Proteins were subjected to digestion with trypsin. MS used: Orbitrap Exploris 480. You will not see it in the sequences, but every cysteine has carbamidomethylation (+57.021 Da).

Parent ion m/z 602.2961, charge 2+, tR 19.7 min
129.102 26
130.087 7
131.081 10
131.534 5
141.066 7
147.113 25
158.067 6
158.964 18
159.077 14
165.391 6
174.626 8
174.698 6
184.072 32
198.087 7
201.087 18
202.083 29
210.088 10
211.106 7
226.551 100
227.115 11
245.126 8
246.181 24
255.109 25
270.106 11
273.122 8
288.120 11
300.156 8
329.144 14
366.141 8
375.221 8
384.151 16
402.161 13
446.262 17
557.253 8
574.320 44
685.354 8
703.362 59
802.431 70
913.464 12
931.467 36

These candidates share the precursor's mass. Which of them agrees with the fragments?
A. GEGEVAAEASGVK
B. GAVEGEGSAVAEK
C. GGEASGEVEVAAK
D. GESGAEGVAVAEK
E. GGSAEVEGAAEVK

It is E, GGSAEVEGAAEVK.

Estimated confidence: 0.99
Peak assignments: {"129.102": "y1-H2O", "130.087": "y1-NH3", "131.081": "SA-CO internal", "141.066": "SA-H2O internal", "147.113": "y1", "159.077": "SA internal", "184.072": "b3-H2O", "201.087": "AE internal", "202.083": "b3", "245.126": "a4", "246.181": "y2", "255.109": "b4-H2O", "273.122": "b4", "288.120": "SAE internal", "300.156": "AEV internal", "329.144": "EGAA internal", "375.221": "y3", "384.151": "b5-H2O", "402.161": "b5", "446.262": "y4", "574.320": "y6", "685.354": "y7-H2O", "703.362": "y7", "802.431": "y8", "913.464": "y9-H2O", "931.467": "y9"}